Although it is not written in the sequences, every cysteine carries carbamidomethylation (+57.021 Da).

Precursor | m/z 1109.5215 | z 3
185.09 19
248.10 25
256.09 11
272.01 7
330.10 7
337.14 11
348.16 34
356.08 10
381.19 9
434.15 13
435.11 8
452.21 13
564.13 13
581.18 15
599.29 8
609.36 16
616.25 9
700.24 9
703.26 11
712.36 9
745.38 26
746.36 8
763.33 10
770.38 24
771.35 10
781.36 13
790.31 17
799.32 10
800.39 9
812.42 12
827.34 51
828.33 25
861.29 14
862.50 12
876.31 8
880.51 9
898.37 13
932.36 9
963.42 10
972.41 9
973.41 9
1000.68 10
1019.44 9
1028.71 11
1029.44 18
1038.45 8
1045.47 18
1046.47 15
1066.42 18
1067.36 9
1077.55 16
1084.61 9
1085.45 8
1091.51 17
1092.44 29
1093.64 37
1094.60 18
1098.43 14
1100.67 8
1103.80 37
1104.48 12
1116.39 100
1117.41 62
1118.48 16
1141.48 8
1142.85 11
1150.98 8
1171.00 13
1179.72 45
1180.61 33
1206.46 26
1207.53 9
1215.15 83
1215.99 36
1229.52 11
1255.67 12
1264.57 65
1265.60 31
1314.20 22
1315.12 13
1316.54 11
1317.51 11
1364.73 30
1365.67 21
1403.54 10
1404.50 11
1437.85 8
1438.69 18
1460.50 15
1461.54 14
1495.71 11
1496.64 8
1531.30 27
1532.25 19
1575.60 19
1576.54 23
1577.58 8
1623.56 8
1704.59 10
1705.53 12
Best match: EK[+8.0142]ADFTVVAGDEGSSTTGGSSEENK[+8.0142]GPSGSAVSR[+10.0083], 0.99
PTMs: a heavy SILAC label on K2, a heavy SILAC label on K25 and a heavy SILAC label on R34; Theoretical neutral mass: 3325.5392 Da; Matched intensity: 49%; Protein match: DNA ligase 3 (LIG3, P49916); Location: 834-867; Protein's organism: Homo sapiens; Observed mass: 3325.543 Da; Stretches of unproven order: E1-K2, G18-E22, P27-V32
Peaks accounted for: y1 185.09, b2-H2O 248.10, y2 272.01, b3 337.14, b4-H2O 434.15, b4 452.21, b5-H2O 581.18, b5 599.29, y19^3+ 609.36, b6 700.24, y8 770.38, y8 iso1 771.35, b7-H2O 781.36, b7 799.32, y17^2+ 812.42, y9 827.34, y9 iso1 828.33, y28^3+ 876.31, b8 898.37, y10 963.42, y21^2+ 1000.68, y22^2+ 1029.44, y11 1077.55, y23^2+ 1093.64, p-H2O^3+ 1103.80, b23-H2O^2+ 1116.39, b11 1141.48, y24^2+ 1150.98, y25^2+ 1179.72, y12 1206.46, y12 iso1 1207.53, y26^2+ 1215.15, y27^2+ 1264.57, y28^2+ 1314.20, y13-H2O 1317.51, y29^2+ 1364.73, y31^2+ 1495.71, y32^2+ 1531.30, y17 1623.56

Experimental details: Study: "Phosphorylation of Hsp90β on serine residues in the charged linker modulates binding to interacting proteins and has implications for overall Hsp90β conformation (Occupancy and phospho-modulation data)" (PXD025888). The material is from Homo sapiens. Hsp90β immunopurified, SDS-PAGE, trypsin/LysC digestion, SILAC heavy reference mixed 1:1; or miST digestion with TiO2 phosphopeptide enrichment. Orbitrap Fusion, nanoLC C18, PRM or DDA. MS used: Orbitrap Fusion. The fragment scans are low resolution (about ±0.5 m/z).